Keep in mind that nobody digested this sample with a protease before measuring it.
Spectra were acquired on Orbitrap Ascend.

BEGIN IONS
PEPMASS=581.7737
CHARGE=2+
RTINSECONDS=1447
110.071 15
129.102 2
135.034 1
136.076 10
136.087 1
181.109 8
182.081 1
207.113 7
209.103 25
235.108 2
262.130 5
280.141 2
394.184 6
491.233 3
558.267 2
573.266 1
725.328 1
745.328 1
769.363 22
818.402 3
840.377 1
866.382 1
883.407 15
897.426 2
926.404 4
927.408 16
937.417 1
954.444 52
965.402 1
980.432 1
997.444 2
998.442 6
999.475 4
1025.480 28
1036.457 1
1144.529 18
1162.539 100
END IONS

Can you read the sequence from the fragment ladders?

The neutral mass calculated from the precursor m/z 581.7737 and charge 2+ is 1161.533 Da.

From the C-terminus, the y series, with water plus one proton (19.018) as its origin:
y1 182.081: +163.063 = Y
y ion 558.267: +376.186 = an unassigned stretch
y ion 769.363: +211.096 = tentatively N + P, order unknown
y ion 883.407: +114.044 = N
y ion 954.444: +71.037 = A
y ion 1025.480: +71.036 = A
Between the last y ion and the whole peptide (MH+): 137.06 = H

b series read N-terminus first; origin at a proton (1.007):
b2 209.103: +208.096 = tentatively A + H, order unknown
b3 280.141: +71.038 = A
b4 394.184: +114.043 = N
b5 491.233: +97.049 = P
b ion 818.402: +327.169 = an unassigned stretch
Step from the final b ion to the whole peptide (MH+ - H2O): 326.13 = tentatively Y + Y

From b 491.233, y 558.267 and the neutral mass: 114.05 = N
From b 818.402, y 558.267 and the neutral mass: 213.12 = tentatively G + R, or N + V, order unknown
From b 818.402, y 182.081 and the neutral mass: 163.06 = Y

So far the sequence reads HAANPN(213.12 Da)YY, with masses in place of the unread parts.

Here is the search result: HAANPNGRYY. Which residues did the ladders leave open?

213.12 = GR (calculated 213.123)
Peptide mass: 1161.532 Da (calculated).

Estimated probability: 0.99
Ions assigned: [(110.071, "imm H"), (136.076, "imm Y"), (181.109, "a2"), (182.081, "y1"), (209.103, "b2"), (262.130, "b3-H2O"), (280.141, "b3"), (394.184, "b4"), (491.233, "b5"), (558.267, "y4"), (573.266, "parent-NH3²⁺"), (769.363, "y6"), (818.402, "b8"), (866.382, "y7-NH3"), (883.407, "y7"), (937.417, "y8-NH3"), (954.444, "y8"), (1025.480, "y9"), (1162.539, "parent")]